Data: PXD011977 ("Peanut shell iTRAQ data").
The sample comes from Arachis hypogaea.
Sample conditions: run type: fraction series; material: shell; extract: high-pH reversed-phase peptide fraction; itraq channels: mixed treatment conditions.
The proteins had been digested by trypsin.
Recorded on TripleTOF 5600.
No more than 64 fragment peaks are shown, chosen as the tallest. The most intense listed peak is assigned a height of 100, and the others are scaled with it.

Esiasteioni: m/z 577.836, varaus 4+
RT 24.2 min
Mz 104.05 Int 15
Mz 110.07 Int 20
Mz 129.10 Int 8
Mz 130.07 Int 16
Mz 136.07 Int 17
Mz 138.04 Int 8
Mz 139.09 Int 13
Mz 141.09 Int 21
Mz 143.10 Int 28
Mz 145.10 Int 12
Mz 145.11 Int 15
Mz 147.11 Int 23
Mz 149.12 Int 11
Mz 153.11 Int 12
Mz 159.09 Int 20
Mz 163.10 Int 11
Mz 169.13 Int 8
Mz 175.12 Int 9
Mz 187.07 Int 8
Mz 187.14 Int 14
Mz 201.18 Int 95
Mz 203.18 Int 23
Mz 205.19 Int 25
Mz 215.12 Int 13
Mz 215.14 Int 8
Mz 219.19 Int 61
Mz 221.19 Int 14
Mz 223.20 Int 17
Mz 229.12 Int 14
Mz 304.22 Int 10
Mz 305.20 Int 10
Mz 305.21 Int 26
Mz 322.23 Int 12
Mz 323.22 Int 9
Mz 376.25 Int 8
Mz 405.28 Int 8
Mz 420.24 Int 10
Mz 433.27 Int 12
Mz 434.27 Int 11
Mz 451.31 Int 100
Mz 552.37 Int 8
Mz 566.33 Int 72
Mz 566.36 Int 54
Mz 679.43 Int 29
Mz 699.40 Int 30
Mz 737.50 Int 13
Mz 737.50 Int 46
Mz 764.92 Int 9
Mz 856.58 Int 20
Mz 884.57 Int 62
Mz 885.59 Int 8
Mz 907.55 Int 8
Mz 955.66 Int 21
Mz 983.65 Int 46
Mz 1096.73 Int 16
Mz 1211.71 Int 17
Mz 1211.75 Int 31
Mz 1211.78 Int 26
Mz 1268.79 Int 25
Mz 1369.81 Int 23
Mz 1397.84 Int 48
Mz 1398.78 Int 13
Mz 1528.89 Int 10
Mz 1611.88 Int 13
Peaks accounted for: 104.05 imm M | 305.21 intact tag | 451.31 y1 | 566.36 y2 | 679.43 y3 | 737.50 b1 | 856.58 a2 | 884.57 b2 | 955.66 a3 | 983.65 b3 | 1096.73 b4 | 1211.75 b5 | 1268.79 b6 | 1397.84 b7 | 1528.89 b8 | 1611.88 b9-H2O
Rank 1: (+304.21)-K(+304.21)FVLDGEMTIDK(+304.21)
Match confidence: 99%
Formula: C83[13C]21H174N23[15N]3O29S; Matched intensity: 40%; Observed mass: 2307.315 Da; Order not fixed by the main ion series: none